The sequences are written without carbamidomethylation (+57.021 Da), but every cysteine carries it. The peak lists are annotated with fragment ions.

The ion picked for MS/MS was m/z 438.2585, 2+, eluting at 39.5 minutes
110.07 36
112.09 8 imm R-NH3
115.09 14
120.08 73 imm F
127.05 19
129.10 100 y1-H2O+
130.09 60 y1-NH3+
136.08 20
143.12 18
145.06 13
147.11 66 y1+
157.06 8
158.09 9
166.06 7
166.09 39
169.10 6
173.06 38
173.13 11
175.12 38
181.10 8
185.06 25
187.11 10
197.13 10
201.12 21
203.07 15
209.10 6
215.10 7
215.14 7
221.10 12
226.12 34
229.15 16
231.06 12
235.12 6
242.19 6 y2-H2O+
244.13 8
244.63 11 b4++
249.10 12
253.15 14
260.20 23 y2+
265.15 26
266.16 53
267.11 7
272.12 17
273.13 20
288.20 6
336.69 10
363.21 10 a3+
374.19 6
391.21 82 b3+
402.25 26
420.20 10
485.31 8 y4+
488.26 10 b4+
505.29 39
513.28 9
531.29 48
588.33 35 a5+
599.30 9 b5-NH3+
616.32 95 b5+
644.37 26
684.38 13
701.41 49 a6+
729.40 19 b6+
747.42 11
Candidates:
1) RSFPQLK | moderate

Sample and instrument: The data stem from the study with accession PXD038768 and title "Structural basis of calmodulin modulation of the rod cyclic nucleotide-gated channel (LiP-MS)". The sample analysed here came from Bos taurus. Limited proteolysis coupled to mass spectrometry (LiP-MS) was used to map structural changes in the rod cyclic nucleotide-gated channel when it binds calmodulin, directly in native bovine rod outer segment membranes. Membrane suspensions were incubated with increasing amounts of calmodulin (0-3 ug) and briefly digested with proteinase K (LiP), or mock-treated with water as trypsin-only controls, in quadruplicates. Experimental condition: material: rod outer segment membranes. Digestion protease: trypsin. Peptides were fragmented with HCD and the spectra were recorded on Orbitrap Exploris 480.